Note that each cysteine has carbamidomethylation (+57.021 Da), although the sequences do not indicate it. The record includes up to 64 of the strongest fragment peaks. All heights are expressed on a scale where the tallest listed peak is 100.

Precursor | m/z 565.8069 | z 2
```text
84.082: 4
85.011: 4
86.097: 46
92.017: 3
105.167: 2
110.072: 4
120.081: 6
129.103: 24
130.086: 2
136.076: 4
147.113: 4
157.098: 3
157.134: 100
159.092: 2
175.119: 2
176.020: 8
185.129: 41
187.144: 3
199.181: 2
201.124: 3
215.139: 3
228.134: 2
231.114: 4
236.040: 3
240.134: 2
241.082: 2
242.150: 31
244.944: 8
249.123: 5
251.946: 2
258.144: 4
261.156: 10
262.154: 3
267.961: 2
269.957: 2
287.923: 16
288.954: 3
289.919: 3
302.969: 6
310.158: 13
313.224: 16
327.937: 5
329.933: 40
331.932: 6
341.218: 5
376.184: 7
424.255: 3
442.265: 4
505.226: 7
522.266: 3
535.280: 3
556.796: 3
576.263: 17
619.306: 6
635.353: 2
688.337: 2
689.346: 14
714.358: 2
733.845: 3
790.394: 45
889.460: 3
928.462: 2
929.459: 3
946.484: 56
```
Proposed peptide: AIGVTLAEDNK
P(correct): 0.99
Runners-up: none in contention
Theoretical neutral mass: 1129.5979 Da
Precursor mass error: +1.2 ppm
Explained intensity: 72%
Observed mass: 1129.599 Da
Residues whose order the peaks leave open: A1-I2
Labelled peaks:
m/z 84.082: K-17 immonium
m/z 86.097: L/I immonium
m/z 129.103: y1-18
m/z 130.086: y1-17
m/z 147.113: y1
m/z 157.098: internal GV
m/z 157.134: a2
m/z 185.129: b2
m/z 187.144: internal TL-28
m/z 201.124: internal VT
m/z 215.139: internal TL
m/z 240.134: internal GVT-18
m/z 242.150: b3
m/z 258.144: internal GVT
m/z 261.156: y2
m/z 313.224: a4
m/z 341.218: b4
m/z 376.184: y3
m/z 424.255: b5-18
m/z 442.265: b5
m/z 505.226: y4
m/z 556.796: precursor-18^2
m/z 576.263: y5
m/z 689.346: y6
m/z 790.394: y7
m/z 889.460: y8
m/z 929.459: y9-17
m/z 946.484: y9

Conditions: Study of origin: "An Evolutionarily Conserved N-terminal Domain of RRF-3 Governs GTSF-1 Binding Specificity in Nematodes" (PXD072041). Organisms in this study: Caenorhabditis briggsae and Pristionchus pacificus. The study tests whether the nematode GTSF-1 binds the RNA-dependent RNA polymerase RRF-3, rather than PIWI, across nematode species, and maps the binding domain. Immunoprecipitation with mass spectrometry of GTSF-1 from gravid adult lysates of C. briggsae and P. pacificus was compared with rabbit IgG control pull-downs or gtsf-1 deletion animals, with 4 biological replicates. Sample conditions: material: whole animals (gravid adults); genotype: wild type; treatment: IgG control (rabbit IgG); time: adult; extract: immunoprecipitation. The protein sample was treated with trypsin for digestion. The fragmentation method was HCD, and the measurements were made on Q Exactive Plus.